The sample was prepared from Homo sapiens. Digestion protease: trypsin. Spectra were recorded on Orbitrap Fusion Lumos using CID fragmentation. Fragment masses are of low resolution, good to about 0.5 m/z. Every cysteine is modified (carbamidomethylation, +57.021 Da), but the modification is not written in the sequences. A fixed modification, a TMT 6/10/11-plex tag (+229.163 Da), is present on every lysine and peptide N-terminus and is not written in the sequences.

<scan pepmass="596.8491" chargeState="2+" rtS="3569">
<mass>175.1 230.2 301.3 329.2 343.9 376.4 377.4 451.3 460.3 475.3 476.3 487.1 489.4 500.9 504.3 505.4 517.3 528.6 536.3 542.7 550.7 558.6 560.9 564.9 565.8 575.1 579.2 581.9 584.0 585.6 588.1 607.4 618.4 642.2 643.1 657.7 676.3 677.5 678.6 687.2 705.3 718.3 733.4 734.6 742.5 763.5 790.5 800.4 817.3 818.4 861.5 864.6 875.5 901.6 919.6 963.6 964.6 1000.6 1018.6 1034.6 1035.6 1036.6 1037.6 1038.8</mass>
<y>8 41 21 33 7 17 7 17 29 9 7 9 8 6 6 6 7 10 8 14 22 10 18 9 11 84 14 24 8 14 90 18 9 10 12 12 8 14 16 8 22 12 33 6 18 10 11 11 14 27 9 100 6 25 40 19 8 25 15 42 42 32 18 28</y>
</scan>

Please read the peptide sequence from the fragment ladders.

Converting the precursor at m/z 596.8491 (2+) to neutral mass gives 1191.684 Da.

y ladder, read from the C-terminal end, beginning with water plus a proton (19.018):
y1 175.1: +156.1 = R
y? 676.3: +501.2 = an unresolved gap
y? 733.4: +57.1 = G
y? 864.6: +131.2 = M
From the final y ion to the full peptide (MH+): 328.1 = V with the terminal +229.16

For the b series, read from the N-terminus and start from a proton (1.007):
b1 329.2: +328.2 = V with the terminal +229.16
b2 460.3: +131.1 = M
b3 517.3: +57.0 = G
b4 618.4: +101.1 = T
b5 705.3: +86.9 = S
b6 818.4: +113.1 = L/I
b7 919.6: +101.2 = T
b8 1018.6: +99.0 = V
How far from the last b ion to MH+ minus water? 156.1 = R

Calculated mass 1191.685 Da; matched peptide VMGTSLTVR. Caveat: nothing in these steps tells L from I.

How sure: 99%
Peak labels: y1 = 175.1; a1 = 301.3; b1 = 329.2; b2 = 460.3; b3 = 517.3; prec-H2O^2+ = 588.1; b4 = 618.4; y6 = 676.3; b5-H2O = 687.2; b5 = 705.3; y7 = 733.4; y7 isotope = 734.6; b6-H2O = 800.4; b6 = 818.4; y8 = 864.6; b7 = 919.6; b8-H2O = 1000.6; b8 = 1018.6